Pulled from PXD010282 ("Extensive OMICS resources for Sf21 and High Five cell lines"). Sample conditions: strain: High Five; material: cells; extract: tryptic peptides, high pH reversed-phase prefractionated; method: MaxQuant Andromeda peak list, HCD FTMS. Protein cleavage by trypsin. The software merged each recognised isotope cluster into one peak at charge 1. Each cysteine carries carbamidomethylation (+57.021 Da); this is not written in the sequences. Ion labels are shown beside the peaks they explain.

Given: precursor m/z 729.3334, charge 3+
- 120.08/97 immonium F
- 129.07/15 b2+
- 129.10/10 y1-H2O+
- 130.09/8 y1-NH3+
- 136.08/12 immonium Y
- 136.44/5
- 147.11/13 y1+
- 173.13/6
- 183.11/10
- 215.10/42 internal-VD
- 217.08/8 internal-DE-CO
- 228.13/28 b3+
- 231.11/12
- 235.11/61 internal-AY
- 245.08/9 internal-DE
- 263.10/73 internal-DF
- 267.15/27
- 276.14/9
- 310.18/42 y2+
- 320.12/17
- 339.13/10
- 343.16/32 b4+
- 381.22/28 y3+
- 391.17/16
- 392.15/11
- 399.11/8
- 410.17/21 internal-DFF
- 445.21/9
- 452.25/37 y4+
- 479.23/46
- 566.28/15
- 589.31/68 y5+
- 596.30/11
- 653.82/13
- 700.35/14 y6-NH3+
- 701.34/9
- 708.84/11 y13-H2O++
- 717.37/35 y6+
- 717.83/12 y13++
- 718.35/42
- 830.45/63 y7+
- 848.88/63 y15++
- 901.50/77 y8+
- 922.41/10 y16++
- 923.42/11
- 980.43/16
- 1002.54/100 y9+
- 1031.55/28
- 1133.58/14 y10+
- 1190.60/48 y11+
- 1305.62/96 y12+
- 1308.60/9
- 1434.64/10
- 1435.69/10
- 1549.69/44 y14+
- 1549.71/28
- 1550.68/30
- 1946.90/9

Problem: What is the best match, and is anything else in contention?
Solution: GAVDFFDEN(deam)GMTALQHAAYK
Confidence: 98%

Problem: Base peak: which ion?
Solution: It is y9+ at m/z 1002.54: the last 9 residues (TALQHAAYK), charge 1+.